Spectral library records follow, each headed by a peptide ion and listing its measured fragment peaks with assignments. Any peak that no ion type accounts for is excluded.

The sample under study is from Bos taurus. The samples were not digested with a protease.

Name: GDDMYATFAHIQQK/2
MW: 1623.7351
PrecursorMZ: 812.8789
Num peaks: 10
129.102 48 y1-H2O
136.075 11 immonium Y
288.081 38 b3
653.372 18 y5
724.411 11 y6
871.472 20 y7
972.524 48 y8
1043.558 65 y9
1206.626 47 y10
1624.730 100 p
Certainty: high, 99%